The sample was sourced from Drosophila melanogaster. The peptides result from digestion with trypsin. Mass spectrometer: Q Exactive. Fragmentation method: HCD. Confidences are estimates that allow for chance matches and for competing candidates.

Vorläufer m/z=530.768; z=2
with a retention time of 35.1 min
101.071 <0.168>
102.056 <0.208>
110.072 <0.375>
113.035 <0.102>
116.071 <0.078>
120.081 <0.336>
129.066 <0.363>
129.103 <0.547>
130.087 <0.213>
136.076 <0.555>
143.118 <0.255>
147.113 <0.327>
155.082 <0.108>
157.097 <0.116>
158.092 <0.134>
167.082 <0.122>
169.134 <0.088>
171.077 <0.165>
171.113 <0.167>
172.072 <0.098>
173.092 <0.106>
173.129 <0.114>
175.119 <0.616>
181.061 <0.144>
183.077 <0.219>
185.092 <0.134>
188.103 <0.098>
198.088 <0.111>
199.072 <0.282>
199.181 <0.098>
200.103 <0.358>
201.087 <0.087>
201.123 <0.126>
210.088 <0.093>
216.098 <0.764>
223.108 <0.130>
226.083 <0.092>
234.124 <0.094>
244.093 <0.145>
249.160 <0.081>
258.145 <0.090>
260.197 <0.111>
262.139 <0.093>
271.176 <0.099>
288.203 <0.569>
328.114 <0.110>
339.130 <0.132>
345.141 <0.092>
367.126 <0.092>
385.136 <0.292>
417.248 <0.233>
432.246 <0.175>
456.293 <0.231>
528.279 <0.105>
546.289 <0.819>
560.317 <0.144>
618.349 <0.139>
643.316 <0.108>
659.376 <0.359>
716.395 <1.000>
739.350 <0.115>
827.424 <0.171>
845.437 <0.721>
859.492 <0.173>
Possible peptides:
- TNEGIEELR (firm)
Elemental formula: C43H73N13O18; Calculated mass: 1059.5197 Da; Bond coverage: 7 of 8; Observed mass: 1059.521 Da; Peptide ends: one end was not made by the enzyme; Stretches of unproven order: T1-N2
Fragment annotation:
imm(E) 102.056
int. GI-CO 143.118
y1-NH3 158.092
int. GI 171.113
y1 175.119
a2 188.103
b2-H2O 198.088
b2-NH3 199.072
b2 216.098
int. NE-H2O 226.083
int. NE 244.093
y2-NH3 271.176
y2 288.203
b3-NH3 328.114
b3 345.141
b4-NH3 385.136
y3 417.248
y4-H2O 528.279
y4 546.289
y5 659.376
y6 716.395
y7-H2O 827.424
y7 845.437